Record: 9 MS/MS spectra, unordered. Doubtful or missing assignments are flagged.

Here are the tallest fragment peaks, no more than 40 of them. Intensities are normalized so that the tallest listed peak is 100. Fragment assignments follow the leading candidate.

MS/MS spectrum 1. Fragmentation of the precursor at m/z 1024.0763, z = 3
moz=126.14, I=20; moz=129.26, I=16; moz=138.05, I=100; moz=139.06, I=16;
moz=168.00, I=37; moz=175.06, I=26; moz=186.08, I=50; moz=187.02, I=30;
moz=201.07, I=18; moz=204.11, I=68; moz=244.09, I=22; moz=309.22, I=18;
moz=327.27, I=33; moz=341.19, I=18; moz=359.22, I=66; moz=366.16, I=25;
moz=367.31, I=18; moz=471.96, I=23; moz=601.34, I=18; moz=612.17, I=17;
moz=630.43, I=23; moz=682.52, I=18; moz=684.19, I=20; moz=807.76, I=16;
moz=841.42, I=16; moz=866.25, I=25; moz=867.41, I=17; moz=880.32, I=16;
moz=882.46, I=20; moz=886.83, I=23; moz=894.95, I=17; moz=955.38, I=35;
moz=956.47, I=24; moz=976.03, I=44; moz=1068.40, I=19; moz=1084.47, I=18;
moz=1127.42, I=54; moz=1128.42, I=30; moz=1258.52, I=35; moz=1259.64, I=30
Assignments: none made
Interpretation: unassigned

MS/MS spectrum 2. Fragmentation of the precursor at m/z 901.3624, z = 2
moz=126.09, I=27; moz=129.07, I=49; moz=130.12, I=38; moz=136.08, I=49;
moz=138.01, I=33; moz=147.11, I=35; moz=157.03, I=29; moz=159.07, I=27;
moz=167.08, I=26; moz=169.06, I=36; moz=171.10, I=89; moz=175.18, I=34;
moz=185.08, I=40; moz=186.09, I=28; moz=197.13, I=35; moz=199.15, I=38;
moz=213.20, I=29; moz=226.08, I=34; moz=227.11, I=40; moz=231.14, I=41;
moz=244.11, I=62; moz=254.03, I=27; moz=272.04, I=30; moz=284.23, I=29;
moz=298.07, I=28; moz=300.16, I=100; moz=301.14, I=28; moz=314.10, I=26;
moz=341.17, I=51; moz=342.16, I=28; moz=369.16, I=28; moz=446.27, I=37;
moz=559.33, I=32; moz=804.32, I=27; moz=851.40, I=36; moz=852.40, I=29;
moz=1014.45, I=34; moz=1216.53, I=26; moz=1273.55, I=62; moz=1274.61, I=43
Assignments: {"175.18": "y1", "157.03": "y1-H2O", "244.11": "y2-H3PO4", "446.27": "y4-H3PO4", "559.33": "y5-H3PO4", "851.40": "y7-H3PO4", "1014.45": "y8-H3PO4", "1216.53": "y10-H3PO4", "1273.55": "y11-H3PO4", "171.10": "b2-H2O", "300.16": "b3-H2O", "136.08": "Y immonium", "1274.61": "y11-H3PO4 isotope"}
Interpretation: STELGSDYYELSDS(ph)R 95%
Backbone bonds with an ion: 1 of 14; Source protein: Microtubule-associated protein 2 (Map2, P20357); Taxon: Mus musculus

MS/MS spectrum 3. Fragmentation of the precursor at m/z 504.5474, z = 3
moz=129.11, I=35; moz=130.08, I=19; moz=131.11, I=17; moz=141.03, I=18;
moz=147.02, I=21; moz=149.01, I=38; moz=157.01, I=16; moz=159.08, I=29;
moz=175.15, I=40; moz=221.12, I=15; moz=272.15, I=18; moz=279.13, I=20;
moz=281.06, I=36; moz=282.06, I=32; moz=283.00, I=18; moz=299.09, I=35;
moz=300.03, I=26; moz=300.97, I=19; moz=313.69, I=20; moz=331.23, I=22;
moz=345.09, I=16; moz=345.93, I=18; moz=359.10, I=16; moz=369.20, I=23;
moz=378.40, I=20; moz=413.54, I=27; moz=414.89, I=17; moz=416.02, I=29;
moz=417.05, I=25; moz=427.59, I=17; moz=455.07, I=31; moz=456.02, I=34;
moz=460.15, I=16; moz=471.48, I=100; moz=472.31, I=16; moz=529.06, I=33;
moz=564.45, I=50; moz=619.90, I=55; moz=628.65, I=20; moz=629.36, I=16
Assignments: {"175.15": "y1", "331.23": "y2", "460.15": "y3", "427.59": "y6 2+", "378.40": "y6-H3PO4 2+", "564.45": "y9-H3PO4 2+", "141.03": "b2-H2O"}
Interpretation: GTQADWES(ph)PERR 99%
Backbone bonds with an ion: 4 of 11; Source protein: Voltage-dependent R-type calcium channel subunit alpha-1E (Cacna1e, Q61290); Taxon: Mus musculus

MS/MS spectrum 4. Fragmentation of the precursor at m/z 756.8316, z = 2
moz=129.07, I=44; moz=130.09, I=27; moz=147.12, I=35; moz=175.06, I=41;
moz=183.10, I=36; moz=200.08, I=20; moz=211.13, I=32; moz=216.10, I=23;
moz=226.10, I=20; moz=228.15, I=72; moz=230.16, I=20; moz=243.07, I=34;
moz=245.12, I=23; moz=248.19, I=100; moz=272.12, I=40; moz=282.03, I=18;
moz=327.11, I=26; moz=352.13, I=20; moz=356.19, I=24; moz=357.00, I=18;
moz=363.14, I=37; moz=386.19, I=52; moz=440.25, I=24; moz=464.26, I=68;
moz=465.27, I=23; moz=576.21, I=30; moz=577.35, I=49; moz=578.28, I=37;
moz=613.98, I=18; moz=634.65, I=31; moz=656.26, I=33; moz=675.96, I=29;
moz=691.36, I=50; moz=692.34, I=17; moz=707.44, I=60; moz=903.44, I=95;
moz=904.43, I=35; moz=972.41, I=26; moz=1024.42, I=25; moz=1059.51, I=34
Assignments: {"147.12": "y1", "248.19": "y2", "363.14": "y3", "464.26": "y4", "577.35": "y5", "691.36": "y6", "903.44": "y8", "228.15": "b2", "356.19": "b3", "129.07": "y1-H2O", "230.16": "y2-H2O", "972.41": "y9-H3PO4", "1059.51": "y10-H3PO4", "211.13": "b2-NH3", "200.08": "a2", "465.27": "y4 isotope", "692.34": "y6 isotope", "904.43": "y8 isotope"}
Interpretation: LNQSS(ph)PDNLTDTK 80% / LNQS(ph)SPDNLTDTK 20%
These differ only in where the modification sits.
Source protein: Calmodulin-regulated spectrin-associated protein 2 (Camsap2, Q8C1B1); Taxon: Mus musculus

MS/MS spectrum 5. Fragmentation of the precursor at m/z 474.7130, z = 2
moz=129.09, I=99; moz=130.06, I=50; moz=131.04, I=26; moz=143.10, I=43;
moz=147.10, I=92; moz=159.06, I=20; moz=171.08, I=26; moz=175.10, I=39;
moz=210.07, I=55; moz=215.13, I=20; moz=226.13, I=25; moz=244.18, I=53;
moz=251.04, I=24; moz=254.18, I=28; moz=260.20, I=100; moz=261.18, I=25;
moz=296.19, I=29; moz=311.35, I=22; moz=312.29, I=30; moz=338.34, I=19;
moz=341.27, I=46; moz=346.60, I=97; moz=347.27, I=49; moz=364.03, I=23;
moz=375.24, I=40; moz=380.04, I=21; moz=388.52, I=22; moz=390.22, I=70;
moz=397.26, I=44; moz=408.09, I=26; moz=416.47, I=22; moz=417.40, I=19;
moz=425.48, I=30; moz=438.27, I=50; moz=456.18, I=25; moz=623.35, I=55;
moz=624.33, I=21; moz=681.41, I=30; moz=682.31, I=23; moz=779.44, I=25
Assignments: {"147.10": "y1", "260.20": "y2", "397.26": "y3", "623.35": "y5", "312.29": "y5 2+", "159.06": "b2", "129.09": "y1-H2O", "296.19": "b6-H3PO4 2+", "624.33": "y5 isotope"}
Interpretation: GTS(ph)PEHLK 70% / ASS(ph)EPHIK 10%
Different peptides fit this precursor.

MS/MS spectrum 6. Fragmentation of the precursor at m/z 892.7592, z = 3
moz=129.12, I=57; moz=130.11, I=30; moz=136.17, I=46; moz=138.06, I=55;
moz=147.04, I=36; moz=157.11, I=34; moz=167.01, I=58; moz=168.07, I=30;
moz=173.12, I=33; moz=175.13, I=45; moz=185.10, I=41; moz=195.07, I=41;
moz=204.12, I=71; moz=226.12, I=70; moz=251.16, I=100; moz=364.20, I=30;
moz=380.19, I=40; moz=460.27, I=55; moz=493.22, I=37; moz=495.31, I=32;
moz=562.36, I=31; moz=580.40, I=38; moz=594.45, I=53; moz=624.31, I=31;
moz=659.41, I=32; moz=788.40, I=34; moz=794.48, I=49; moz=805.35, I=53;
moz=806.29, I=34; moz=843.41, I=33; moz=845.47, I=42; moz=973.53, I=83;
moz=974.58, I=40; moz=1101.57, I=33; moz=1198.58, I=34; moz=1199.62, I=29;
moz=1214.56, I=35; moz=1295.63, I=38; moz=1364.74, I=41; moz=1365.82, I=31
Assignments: {"175.13": "y1", "460.27": "y3", "788.40": "y6", "845.47": "y7", "973.53": "y9", "1101.57": "y10", "1198.58": "y11", "251.16": "b2", "364.20": "b3", "493.22": "b4", "580.40": "b5", "805.35": "b7", "495.31": "b9 2+", "1214.56": "b11", "157.11": "y1-H2O", "806.29": "b7 isotope", "974.58": "y9 isotope", "1199.62": "y11 isotope"}
Interpretation: LHLESPQPSPQPS(ph)PQGAGNVDVWR 95%
Backbone bonds with an ion: 14 of 23; Source protein: Cdc42 effector protein 2 (Cdc42ep2, Q8JZX9); Taxon: Mus musculus

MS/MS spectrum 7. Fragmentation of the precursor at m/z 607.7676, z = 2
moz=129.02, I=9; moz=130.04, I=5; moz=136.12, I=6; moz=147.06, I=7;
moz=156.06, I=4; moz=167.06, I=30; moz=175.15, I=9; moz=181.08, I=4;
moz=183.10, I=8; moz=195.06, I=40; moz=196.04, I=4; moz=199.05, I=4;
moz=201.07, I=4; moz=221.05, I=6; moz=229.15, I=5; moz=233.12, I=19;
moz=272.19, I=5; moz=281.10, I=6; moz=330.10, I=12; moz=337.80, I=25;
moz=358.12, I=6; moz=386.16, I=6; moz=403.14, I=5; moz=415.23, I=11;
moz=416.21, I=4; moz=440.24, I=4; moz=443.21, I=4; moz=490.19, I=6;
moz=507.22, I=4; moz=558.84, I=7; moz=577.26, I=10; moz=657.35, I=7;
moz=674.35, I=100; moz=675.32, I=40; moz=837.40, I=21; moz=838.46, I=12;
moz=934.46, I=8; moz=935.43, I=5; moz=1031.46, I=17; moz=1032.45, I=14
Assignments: {"175.15": "y1", "403.14": "y3", "490.19": "y4", "577.26": "y5", "674.35": "y6", "337.80": "y6 2+", "837.40": "y7", "934.46": "y8", "281.10": "b2", "386.16": "y3-NH3", "657.35": "y6-NH3", "183.10": "b2-H3PO4", "443.21": "b4-H3PO4", "136.12": "Y immonium", "675.32": "y6 isotope", "838.46": "y7 isotope", "935.43": "y8 isotope"}
Interpretation: LS(ph)PYPSSPMR 99%
Backbone bonds with an ion: 7 of 9; Source protein: WD repeat-containing protein 47 (Wdr47, Q8CGF6); Taxon: Mus musculus

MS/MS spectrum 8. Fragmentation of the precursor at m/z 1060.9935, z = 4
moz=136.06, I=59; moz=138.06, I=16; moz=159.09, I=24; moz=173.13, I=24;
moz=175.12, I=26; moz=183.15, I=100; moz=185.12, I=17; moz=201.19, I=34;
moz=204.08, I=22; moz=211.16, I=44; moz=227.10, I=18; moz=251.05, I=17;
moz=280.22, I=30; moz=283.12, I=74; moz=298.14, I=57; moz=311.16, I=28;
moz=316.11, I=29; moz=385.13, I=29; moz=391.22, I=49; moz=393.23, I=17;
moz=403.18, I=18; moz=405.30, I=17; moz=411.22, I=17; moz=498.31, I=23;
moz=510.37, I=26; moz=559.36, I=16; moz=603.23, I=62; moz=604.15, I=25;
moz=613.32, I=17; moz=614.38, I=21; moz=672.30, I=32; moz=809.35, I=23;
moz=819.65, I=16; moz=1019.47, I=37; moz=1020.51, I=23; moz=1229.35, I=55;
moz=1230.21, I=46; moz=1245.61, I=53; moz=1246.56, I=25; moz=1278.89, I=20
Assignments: none made
Interpretation: unknown

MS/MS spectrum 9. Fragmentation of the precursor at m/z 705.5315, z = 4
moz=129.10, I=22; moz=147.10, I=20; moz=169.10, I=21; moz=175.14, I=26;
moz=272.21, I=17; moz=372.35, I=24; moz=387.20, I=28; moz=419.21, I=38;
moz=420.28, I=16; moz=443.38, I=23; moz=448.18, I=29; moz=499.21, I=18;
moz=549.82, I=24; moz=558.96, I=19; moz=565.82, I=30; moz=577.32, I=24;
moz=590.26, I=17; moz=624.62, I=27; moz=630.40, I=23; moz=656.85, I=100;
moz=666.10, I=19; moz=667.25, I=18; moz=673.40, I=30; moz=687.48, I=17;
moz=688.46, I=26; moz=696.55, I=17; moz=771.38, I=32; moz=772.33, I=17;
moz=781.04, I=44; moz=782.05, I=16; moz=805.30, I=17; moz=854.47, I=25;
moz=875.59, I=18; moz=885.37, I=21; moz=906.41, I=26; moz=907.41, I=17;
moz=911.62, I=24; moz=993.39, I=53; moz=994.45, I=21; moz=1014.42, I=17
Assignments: {"175.14": "y1", "448.18": "y4", "577.32": "y5", "805.30": "y7", "906.41": "y8", "993.39": "y9", "565.82": "y10 2+", "854.47": "y15 2+", "419.21": "b3", "499.21": "b4-NH3", "771.38": "b7-H3PO4", "885.37": "b8-H3PO4", "443.38": "b8-H3PO4 2+", "1014.42": "b9-H3PO4", "630.40": "b10 2+ or y11 2+", "781.04": "y14 2+ or b13 2+", "772.33": "b7-H3PO4 isotope", "907.41": "y8 isotope", "994.45": "y9 isotope"}
Interpretation: FRDPGS(ph)ENEFADDEHSTVEESEGR 99%
Backbone bonds with an ion: 9 of 23; Source protein: Sodium channel protein type 8 subunit alpha (Scn8a, Q9WTU3); Taxon: Mus musculus

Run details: The sample was prepared from Mus musculus. Acquisition was done on Orbitrap Fusion Lumos. Low-resolution MS/MS; allow 0.5 m/z on fragment masses.